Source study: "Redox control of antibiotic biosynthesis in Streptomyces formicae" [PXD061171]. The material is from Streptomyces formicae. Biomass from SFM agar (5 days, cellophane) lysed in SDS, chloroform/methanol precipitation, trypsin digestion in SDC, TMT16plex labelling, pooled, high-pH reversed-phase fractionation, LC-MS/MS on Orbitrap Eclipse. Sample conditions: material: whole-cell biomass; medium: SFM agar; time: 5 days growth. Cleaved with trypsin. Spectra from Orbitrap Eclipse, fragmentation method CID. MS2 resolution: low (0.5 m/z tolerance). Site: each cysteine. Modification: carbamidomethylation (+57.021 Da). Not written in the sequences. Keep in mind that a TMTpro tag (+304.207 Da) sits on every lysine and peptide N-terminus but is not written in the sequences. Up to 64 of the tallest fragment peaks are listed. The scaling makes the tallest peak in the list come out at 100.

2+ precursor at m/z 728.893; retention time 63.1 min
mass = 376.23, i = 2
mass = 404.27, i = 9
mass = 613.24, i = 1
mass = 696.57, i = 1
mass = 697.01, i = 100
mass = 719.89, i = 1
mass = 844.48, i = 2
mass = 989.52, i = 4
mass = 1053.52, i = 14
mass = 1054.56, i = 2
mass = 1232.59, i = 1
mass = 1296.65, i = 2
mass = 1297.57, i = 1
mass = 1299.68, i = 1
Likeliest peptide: VPTLEQYM[+15.9949]R
How sure: good
Modifications: oxidation on M8 | Chemical formula: C58[13C]7H106N14[15N]2O19S | Calculated mass: 1455.7716 Da | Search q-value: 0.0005 | Protein: Glycerophosphoryl diester phosphodiesterase (KY5_1899, A0A291Q610) | Residues: 137-145 | Species: Streptomyces formicae | Measured neutral mass: 1455.771 Da | Residues the ladder does not order: P2-E5, Q6-R9
Ion assignments:
1053.52  y8+
404.27  b1+
1054.56  y8+ M+1
376.23  a1+
844.48  b5+